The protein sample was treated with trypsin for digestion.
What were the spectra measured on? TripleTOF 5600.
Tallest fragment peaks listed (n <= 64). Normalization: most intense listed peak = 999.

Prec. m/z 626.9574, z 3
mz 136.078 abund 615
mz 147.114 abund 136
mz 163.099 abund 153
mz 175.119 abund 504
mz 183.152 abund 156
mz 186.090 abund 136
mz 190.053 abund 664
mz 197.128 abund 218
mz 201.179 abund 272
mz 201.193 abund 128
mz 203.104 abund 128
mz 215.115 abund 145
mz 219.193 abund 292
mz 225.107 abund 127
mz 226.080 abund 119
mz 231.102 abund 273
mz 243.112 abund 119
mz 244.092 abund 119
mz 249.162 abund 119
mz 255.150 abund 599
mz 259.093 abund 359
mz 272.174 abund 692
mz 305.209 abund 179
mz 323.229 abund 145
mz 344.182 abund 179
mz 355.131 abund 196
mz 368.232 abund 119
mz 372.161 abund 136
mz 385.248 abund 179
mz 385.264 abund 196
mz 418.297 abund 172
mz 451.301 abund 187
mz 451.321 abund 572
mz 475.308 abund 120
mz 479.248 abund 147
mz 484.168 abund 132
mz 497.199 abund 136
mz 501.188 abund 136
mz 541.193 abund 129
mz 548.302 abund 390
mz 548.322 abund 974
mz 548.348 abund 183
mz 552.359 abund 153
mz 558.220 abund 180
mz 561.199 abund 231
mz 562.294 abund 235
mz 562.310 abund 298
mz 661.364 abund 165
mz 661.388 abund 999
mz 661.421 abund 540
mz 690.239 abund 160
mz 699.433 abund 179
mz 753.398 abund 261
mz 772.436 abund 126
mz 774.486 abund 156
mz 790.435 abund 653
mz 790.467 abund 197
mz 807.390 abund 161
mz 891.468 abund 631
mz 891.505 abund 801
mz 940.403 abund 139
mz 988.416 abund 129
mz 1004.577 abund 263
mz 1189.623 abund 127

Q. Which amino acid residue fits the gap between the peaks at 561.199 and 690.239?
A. Peak-to-peak difference 129.040; matches glutamate (E), residue mass 129.043.

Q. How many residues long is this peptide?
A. Its length is 15 residues.

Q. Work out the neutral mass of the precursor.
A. 1877.850 Da, obtained as 3 × (m/z − 1.00728).

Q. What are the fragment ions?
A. [(175.119, "y1"), (272.174, "y2"), (385.248, "y3"), (548.322, "y4"), (790.435, "y6"), (891.505, "y7"), (1004.577, "y8"), (190.053, "b1"), (561.199, "b4"), (690.239, "b5"), (988.416, "b8"), (368.232, "y3-NH3"), (772.436, "y6-H2O"), (497.199, "b4-CH4SO"), (344.182, "internal ITE"), (136.078, "imm(Y)")]

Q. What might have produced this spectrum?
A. (ac)-M(ox)QNEEGQITELYIPR
How sure: high, 99%
Lower-ranked matches: nothing close

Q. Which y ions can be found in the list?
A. y1, y2, y3, y4, y6, y7 and y8.

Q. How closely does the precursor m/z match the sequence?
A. By calculation the m/z is 626.9683, which means an error of -17.3 ppm.

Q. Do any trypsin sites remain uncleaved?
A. Zero missed sites.

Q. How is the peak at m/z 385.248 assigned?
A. m/z: 385.248 | Ion: y3 | Description: the last 3 residues (IPR), charge 1+